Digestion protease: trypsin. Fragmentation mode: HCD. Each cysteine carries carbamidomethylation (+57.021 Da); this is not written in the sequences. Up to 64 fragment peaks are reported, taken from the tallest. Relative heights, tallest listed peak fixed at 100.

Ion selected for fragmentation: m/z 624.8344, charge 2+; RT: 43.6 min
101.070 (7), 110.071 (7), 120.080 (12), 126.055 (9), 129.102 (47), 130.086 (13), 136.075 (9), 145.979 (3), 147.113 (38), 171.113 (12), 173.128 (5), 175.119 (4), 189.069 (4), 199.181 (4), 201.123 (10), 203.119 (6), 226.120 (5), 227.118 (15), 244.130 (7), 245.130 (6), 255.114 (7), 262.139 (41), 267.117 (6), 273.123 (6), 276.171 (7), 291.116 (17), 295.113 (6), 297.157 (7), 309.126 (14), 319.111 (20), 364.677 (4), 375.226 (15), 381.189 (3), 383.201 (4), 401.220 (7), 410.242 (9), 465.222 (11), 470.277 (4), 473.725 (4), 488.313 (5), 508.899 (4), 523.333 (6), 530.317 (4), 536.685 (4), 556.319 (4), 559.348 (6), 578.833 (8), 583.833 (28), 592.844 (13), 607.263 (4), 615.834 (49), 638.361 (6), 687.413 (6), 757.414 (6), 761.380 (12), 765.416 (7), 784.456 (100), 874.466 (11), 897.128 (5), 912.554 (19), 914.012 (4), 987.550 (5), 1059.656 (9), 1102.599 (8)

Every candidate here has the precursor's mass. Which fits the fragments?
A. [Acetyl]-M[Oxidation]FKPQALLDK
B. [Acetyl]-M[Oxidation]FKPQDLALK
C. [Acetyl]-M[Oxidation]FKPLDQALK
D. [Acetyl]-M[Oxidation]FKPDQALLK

It's A: [Acetyl]-M[Oxidation]FKPQALLDK.

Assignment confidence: 99%
Assignments:
147.113: y(1)
262.139: y(2)
375.226: y(3)
488.313: y(4)
559.348: y(5)
687.413: y(6)
784.456: y(7)
912.554: y(8)
530.317: y(9)(2+)
465.222: b(3)
761.380: b(6)
381.189: b(6)(2+)
874.466: b(7)
987.550: b(8)
129.102: y(1)-18
130.086: y(1)-17
244.130: y(2)-18
319.111: b(2)-18
401.220: b(3)-64
309.126: a(2)
592.844: p-64(2+)
615.834: p-18(2+)
226.120: internal-PQ
276.171: internal-FK
297.157: internal-PQA
410.242: internal-PQAL
101.070: imm. Q
120.080: imm. F